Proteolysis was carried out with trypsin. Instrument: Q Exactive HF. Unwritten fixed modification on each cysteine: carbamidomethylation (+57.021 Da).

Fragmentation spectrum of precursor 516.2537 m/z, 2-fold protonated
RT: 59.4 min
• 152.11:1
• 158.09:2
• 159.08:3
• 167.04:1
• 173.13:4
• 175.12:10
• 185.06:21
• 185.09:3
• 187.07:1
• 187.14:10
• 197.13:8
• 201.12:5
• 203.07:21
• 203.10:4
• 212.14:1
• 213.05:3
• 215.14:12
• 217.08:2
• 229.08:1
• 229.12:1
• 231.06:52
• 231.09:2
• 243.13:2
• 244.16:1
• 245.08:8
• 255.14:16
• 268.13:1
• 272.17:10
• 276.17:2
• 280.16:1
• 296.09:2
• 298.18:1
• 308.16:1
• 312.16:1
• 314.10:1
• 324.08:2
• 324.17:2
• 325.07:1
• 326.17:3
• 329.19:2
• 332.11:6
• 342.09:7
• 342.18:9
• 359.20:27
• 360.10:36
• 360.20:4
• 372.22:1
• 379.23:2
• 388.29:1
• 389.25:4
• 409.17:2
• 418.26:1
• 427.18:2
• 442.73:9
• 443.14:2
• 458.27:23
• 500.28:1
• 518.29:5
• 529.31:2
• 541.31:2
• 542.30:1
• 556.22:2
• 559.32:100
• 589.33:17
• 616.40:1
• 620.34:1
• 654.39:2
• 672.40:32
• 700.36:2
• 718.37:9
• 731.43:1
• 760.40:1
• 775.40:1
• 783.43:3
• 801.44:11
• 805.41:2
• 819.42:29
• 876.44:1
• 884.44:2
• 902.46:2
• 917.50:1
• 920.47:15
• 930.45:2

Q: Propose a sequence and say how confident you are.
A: DN(deam)EITVSPR - firm

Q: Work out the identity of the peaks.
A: 175.12 = y1 +R; 272.17 = y2 +P; 359.20 = y3 +S; 458.27 = y4 +V; 559.32 = y5 +T; 280.16 = y5 2+; 672.40 = y6 +I; 801.44 = y7 +E; 231.06 = b2 +DN(deam); 360.10 = b3 +E; 158.09 = y1-NH3; 255.14 = y2-NH3; 342.18 = y3-NH3; 541.31 = y5-H2O; 542.30 = y5-NH3; 654.39 = y6-H2O; 783.43 = y7-H2O; 213.05 = b2-H2O; 342.09 = b3-H2O; 556.22 = b5-H2O; 203.07 = a2; 332.11 = a3; 173.13 = internal-TV-CO; 185.09 = internal-SP; 187.14 = internal-IT-CO; 197.13 = internal-IT-H2O; 201.12 = internal-TV; 215.14 = internal-IT; 217.08 = internal-N(deam)E-CO; 243.13 = internal-EI; 245.08 = internal-N(deam)E

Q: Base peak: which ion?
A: m/z 559.32, ion y5, the last 5 residues (TVSPR), charge 1+.

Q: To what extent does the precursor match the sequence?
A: Calculated m/z 516.2538 implies an error of -0.2 ppm.

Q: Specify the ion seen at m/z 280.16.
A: That peak, m/z 280.16, is y5 2+: the last 5 residues (TVSPR), charge 2+.

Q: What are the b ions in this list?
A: b2 and b3.